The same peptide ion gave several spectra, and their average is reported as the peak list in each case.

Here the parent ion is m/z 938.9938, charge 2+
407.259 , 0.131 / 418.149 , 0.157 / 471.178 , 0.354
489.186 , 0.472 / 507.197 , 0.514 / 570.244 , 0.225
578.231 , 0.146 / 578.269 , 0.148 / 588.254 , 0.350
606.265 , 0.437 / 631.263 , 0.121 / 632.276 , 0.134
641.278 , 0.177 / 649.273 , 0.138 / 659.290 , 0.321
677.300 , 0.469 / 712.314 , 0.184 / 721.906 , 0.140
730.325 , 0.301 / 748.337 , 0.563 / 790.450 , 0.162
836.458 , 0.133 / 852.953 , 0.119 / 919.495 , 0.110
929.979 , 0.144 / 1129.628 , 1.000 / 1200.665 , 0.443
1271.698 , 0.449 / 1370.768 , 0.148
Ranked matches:
  SSSSSAVAAPIEHFVLFK | 90%
Modified residues: none
Formula: C86H133N21O26
Calculated mass: 1875.9731 Da
Explained intensity: 77%
Stretches of unproven order: S1-A6, P10-I11, H13-V15, L16-K18
Annotated peaks: y3+ = 407.259, y6+ = 790.450, y7+ = 919.495, y9+ = 1129.628, y10+ = 1200.665, y11+ = 1271.698, y12+ = 1370.768, b6+ = 507.197, b7+ = 606.265, b8+ = 677.300, b9+ = 748.337, b5-H2O+ = 418.149, b6-H2O+ = 489.186, b7-H2O+ = 588.254, b8-H2O+ = 659.290, b9-H2O+ = 730.325, a7+ = 578.269, p-H2O++ = 929.979

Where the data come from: Taxonomy: Zea mays. Fragmentation | CID.